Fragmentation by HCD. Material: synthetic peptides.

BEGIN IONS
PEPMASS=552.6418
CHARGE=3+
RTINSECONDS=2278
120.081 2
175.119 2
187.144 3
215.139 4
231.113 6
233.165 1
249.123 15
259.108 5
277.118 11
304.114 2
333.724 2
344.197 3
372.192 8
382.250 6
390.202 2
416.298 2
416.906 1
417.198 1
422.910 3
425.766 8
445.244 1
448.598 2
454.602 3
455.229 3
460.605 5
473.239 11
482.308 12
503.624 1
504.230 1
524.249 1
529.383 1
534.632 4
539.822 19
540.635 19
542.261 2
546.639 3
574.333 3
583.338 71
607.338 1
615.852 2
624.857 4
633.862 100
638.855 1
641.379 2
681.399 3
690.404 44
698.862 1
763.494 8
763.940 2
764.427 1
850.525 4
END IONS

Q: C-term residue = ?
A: That is arginine (R).

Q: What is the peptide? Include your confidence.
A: EFLTSDLSPHLLKR [0.99]

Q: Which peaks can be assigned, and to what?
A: y11++ = 633.862, y10++ = 583.338, y12++ = 690.404, y9++ = 539.822, a2 = 249.123, y8++ = 482.308, b4-H2O = 473.239, b2 = 277.118, b3-H2O = 372.192, y7++ = 425.766, y6 = 763.494, y6++ = 382.250, y12+++ = 460.605, b2-H2O = 259.108, y11-H2O++ = 624.857, y7 = 850.525, int. LT = 215.139, y11+++ = 422.910, precursor-H2O+++ = 546.639, y12-H2O++ = 681.399, y10-H2O++ = 574.333, int. LT-CO = 187.144, y1 = 175.119, b3 = 390.202, int. TSD = 304.114, y5++ = 333.724, y13++ = 763.940, imm F = 120.081, y3 = 416.298, y4 = 529.383, int. LTSD = 417.198